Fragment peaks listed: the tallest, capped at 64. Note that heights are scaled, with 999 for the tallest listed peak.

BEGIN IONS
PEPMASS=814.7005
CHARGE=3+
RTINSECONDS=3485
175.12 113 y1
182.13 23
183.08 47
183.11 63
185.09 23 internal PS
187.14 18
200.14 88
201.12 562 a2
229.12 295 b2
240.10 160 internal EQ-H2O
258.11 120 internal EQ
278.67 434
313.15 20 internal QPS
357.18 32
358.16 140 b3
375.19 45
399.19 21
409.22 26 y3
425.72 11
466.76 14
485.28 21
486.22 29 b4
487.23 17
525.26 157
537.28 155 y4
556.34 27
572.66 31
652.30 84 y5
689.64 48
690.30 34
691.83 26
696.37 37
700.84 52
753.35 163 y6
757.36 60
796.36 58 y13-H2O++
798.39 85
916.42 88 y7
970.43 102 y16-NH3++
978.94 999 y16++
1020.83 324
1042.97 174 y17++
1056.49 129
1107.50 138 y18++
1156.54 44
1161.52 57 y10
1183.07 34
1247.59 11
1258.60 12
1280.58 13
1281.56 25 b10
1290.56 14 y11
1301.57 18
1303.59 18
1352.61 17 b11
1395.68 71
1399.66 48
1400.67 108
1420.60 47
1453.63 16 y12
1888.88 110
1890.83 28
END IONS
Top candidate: DLEQPSYRYEASSYTDQFSR
Reliability: 99%
Precursor error: +1.0 ppm | Bond coverage: 13 of 19 | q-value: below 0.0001 | Observed mass: 2441.080 Da | Residues the ladder does not order: D1-L2, P5-R8, F18-S19

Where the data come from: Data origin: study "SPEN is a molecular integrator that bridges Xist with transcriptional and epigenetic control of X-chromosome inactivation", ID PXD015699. The biological material was derived from Mus musculus. Conditions of this sample: material: nuclear extract; extract: GFP-trap immunoprecipitate. Enzyme used for proteolysis: trypsin. MS/MS on Q Exactive HF-X, fragmentation by HCD.